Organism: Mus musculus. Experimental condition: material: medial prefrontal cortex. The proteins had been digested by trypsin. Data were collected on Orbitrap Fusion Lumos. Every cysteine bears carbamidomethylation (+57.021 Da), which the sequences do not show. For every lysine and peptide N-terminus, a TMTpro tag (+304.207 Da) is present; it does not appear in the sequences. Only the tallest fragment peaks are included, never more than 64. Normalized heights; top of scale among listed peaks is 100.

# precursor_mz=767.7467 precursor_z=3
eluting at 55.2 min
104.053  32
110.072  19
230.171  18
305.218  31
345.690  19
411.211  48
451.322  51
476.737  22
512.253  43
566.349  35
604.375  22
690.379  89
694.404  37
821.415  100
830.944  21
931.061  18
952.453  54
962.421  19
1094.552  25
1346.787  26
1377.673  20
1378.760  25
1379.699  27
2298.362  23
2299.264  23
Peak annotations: 451.322 -> y1+ | 566.349 -> y2+ | 694.404 -> y3+ | 690.379 -> b3+ | 821.415 -> b4+ | 952.453 -> b5+ | 104.053 -> imm(M) | 305.218 -> cleaved tag
Best hit: QQEMMAALTDAIQDK
Posterior probability: 0.90
Modifications: only the fixed ones; Chemical formula: C85[13C]14H167N21[15N]4O32S2; Precursor error: +7.9 ppm; Intensity explained: 51%; Organism: Mus musculus; Observed mass: 2300.218 Da; Residues whose order the peaks leave open: Q1-E3, A6-I12